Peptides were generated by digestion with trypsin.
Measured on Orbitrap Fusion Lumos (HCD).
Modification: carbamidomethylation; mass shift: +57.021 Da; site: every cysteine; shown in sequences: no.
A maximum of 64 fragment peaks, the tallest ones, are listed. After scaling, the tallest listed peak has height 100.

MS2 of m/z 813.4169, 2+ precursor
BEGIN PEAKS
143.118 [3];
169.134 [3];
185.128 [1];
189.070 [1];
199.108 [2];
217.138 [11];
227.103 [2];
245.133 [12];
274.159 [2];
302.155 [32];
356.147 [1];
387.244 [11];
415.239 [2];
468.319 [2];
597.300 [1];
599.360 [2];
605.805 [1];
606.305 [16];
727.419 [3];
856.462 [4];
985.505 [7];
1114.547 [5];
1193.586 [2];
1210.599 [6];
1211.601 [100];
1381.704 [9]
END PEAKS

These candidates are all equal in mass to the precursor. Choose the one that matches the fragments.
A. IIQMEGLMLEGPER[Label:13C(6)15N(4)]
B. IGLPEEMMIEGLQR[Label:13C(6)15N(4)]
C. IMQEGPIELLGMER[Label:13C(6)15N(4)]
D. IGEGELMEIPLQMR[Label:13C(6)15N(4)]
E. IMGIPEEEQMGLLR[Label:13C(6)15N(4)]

Result: E, IMGIPEEEQMGLLR[Label:13C(6)15N(4)].

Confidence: very strong
Peaks accounted for: 1211.601 -> y10, 302.155 -> b3, 606.305 -> y10²⁺, 245.133 -> b2, 387.244 -> a4, 217.138 -> a2, 1381.704 -> y12, 985.505 -> y8, 1114.547 -> y9, 856.462 -> y7, 727.419 -> y6, 227.103 -> int PE, 1193.586 -> y10-H2O, 468.319 -> y4, 599.360 -> y5, 274.159 -> a3, 199.108 -> int PE-CO, 415.239 -> b4, 185.128 -> y1, 356.147 -> int PEE, 597.300 -> y10-H2O²⁺, 189.070 -> int MG